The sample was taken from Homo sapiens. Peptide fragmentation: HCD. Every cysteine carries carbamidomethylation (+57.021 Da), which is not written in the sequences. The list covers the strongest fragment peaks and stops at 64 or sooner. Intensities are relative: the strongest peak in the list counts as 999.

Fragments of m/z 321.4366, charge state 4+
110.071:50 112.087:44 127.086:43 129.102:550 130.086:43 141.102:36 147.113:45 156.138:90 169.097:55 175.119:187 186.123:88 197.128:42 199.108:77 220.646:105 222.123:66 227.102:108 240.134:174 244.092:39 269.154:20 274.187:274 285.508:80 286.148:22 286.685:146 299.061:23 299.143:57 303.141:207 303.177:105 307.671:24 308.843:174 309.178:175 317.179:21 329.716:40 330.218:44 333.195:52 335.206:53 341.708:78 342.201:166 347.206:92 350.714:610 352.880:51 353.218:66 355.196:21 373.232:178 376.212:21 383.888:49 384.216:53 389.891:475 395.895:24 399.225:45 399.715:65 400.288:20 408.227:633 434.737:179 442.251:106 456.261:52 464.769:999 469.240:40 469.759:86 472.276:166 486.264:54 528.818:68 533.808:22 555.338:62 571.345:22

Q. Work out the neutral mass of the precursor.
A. 1281.717 Da. Working: subtract the proton mass 1.00728 from the m/z, then multiply by 4.

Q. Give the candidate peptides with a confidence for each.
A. PEKLDQIRQR
Estimated probability: 0.99
Other contenders: none

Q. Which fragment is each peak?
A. 175.119 [y1 +R] | 303.177 [y2 +Q] | 286.685 [y4(2+) +IR] | 350.714 [y5(2+) +Q] | 408.227 [y6(2+) +D] | 464.769 [y7(2+) +L] | 528.818 [y8(2+) +K] | 352.880 [y8(3+)] | 395.895 [y9(3+) +E] | 227.102 [b2 +PE] | 355.196 [b3 +K] | 286.148 [y2-NH3] | 442.251 [y3-NH3] | 555.338 [y4-NH3] | 342.201 [y5-NH3(2+)] | 399.225 [y6-H2O(2+)] | 399.715 [y6-NH3(2+)] | 456.261 [y7-NH3(2+)] | 169.097 [b3-H2O(2+)] | 199.108 [a2] | 317.179 [prec-NH3(4+)] | 244.092 [int DQ] | 112.087 [immonium R-NH3] | 353.218 [y8(3+) iso1]